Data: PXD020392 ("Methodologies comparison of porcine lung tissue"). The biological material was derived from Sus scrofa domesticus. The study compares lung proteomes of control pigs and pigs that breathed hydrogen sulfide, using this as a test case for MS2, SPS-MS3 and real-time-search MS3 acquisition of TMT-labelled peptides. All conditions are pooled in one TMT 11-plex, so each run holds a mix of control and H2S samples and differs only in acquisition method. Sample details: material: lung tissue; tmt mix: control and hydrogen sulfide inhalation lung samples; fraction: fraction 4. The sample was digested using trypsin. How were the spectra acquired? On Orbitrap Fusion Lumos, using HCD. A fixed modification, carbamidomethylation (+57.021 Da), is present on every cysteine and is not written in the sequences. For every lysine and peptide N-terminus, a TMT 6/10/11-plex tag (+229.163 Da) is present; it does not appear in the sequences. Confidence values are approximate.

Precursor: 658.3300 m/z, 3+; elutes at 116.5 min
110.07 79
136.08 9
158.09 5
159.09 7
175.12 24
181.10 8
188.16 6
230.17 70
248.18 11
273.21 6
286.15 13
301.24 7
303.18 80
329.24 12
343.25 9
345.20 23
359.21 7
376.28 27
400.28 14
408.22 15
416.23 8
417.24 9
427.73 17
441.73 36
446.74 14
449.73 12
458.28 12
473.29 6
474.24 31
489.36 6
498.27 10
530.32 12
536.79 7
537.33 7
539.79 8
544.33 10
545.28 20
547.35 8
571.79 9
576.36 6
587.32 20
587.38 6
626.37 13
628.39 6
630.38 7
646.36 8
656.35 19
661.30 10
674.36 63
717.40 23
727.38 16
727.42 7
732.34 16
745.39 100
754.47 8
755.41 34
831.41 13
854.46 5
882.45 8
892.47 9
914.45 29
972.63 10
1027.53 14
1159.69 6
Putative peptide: EDLSAHLM(+15.99)VAGWDQR
Certainty: 0.99
Modifications: oxidation on M8 | Chemical formula: C82[13C]4H134N23[15N]O27S | Mass error: +0.3 ppm | Explained intensity: 63% | Backbone bonds with an ion: 12 of 14
Interpreted peaks:
110.07,imm H
158.09,y1-NH3
159.09,imm W
175.12,y1
230.17,cleaved tag
286.15,y2-NH3
303.18,y2
359.21,b1
441.73,b6++
474.24,b2
498.27,b7++
571.79,b8++
587.32,b3
646.36,a4
656.35,b4-H2O
661.30,y5
674.36,b4
717.40,a5
727.38,b5-H2O
732.34,y6
745.39,b5
831.41,y7
854.46,a6
882.45,b6
914.45,y8-CH4SO
1027.53,y9-CH4SO